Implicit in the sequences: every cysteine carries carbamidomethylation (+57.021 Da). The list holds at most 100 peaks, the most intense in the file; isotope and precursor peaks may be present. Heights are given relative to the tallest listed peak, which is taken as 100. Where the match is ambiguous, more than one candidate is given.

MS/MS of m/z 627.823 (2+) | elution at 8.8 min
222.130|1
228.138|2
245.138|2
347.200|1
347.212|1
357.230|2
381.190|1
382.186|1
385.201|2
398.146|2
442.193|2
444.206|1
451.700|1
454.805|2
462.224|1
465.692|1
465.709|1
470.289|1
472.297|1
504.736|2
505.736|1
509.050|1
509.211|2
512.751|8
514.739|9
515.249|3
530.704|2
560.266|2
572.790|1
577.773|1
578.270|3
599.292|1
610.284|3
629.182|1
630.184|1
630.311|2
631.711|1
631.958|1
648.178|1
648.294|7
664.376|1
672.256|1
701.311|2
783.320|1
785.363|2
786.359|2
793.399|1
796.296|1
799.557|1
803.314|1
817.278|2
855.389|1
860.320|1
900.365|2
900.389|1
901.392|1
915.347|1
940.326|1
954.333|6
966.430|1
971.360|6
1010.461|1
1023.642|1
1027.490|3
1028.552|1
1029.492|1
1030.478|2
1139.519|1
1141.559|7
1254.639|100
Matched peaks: y3 = 347.200, y4 = 462.224, y6 = 648.294, y7 = 785.363, y8 = 900.389, y9^2 = 514.739, y10 = 1141.559, b4 = 470.289, b6 = 664.376, y9-H2O = 1010.461, p = 1254.639, y8 isotope = 901.392
Interpretation: LLKDHGEDATR
Reliability: strong
Alternatives: none
Elemental formula: C52H87N17O19
Explained intensity: 57%
Bond coverage: 8 of 10
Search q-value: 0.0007
Protein match: Zinc metalloprotease (CCNA_00921, A0A0H3C6T5)
Precursor neutral mass: 1253.631 Da
Order not fixed by the main ion series: A9-R11

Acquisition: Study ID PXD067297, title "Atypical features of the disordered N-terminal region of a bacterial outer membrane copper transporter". Taxonomy: Caulobacter vibrioides NA1000. Experimental condition: strain: NA1000; medium: PYE. Peptides were produced with trypsin as the protease. MS used: timsTOF Pro.